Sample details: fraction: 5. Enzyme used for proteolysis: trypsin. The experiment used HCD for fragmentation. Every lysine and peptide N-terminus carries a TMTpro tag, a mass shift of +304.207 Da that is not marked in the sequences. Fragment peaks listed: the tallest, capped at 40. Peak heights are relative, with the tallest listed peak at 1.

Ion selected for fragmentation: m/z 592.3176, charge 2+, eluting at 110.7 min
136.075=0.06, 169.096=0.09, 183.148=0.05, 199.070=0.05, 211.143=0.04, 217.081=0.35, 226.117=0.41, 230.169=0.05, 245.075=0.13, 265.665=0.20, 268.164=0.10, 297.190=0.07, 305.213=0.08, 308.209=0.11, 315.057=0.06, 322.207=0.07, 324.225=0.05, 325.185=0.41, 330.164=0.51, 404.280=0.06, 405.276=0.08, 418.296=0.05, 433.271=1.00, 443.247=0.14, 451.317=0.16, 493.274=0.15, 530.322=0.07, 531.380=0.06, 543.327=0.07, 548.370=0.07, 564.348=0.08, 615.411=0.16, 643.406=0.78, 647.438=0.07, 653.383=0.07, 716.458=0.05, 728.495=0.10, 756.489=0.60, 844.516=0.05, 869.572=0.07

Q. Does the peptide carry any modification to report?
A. Yes. Modification list: phosphorylation on S6.

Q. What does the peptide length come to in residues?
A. It has 7 residues.

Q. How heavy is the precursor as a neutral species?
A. 1182.621 Da, i.e. (m/z − 1.00728) × 2.

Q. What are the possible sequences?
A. QPLLLS[+79.9663]E
Certainty: 0.98
Also possible: none

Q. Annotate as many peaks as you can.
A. 183.148 -> int PL-CO, 211.143 -> int PL, 217.081 -> y2-H3PO4+, 305.213 -> cleaved tag, 315.057 -> y2+, 324.225 -> int PLL, 330.164 -> y3-H3PO4+, 405.276 -> a1+, 433.271 -> b1+, 443.247 -> y4-H3PO4+, 530.322 -> b2+, 543.327 -> parent-H3PO4++, 615.411 -> a3+, 643.406 -> b3+, 653.383 -> y6-H3PO4+, 728.495 -> a4+, 756.489 -> b4+, 869.572 -> b5+

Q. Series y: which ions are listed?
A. y2.